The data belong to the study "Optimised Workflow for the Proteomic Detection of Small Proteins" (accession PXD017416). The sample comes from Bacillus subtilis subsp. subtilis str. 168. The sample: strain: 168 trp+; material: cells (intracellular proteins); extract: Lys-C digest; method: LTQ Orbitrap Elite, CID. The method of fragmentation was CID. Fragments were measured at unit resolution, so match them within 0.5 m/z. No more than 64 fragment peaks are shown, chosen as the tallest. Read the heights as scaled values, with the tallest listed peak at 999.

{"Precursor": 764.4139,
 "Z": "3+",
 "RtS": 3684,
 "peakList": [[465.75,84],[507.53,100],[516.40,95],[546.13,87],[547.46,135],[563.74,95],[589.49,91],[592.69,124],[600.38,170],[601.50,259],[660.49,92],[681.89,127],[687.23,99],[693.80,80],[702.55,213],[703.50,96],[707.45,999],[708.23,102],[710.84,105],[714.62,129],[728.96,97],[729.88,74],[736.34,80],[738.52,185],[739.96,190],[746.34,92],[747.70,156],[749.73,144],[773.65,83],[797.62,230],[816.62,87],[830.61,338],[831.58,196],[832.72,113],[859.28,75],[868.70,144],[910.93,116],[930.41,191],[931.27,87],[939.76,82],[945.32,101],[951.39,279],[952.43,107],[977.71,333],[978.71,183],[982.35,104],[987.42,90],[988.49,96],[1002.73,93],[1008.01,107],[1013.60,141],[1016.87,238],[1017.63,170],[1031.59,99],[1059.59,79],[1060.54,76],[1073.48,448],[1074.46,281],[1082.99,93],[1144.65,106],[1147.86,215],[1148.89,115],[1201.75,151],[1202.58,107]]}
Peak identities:
- b8(2+), 465.75
- b9(2+), 516.40
- y9(2+), 546.13
- y4, 547.46
- b5, 600.38
- b11(2+), 601.50
- y5, 660.49
- y19(3+), 707.45
- y13(2+), 746.34
- y6, 773.65
- b15(2+), 816.62
- y7, 830.61
- y7 iso1, 831.58
- b8, 930.41
- b8 iso1, 931.27
- b17(2+), 951.39
- y8, 977.71
- y8 iso1, 978.71
- y18(2+), 982.35
- b18(2+), 1016.87
- b9, 1031.59
- b19(2+), 1073.48
- b10, 1144.65
- y10, 1147.86
- y10 iso1, 1148.89
Peptide: [Carbamidomethyl]-DRAEASNETIGLFGLLRMLK
Match probability: 35%
Could also be: D[Carbamidomethyl]RAEASNETIGLFGLLRMLK (20%); DRAE[Carbamidomethyl]ASNETIGLFGLLRMLK (15%); DRAEASNE[Carbamidomethyl]TIGLFGLLRMLK (10%); anything else (20%)
The site of the modification is ambiguous.
Observed mass: 2290.220 Da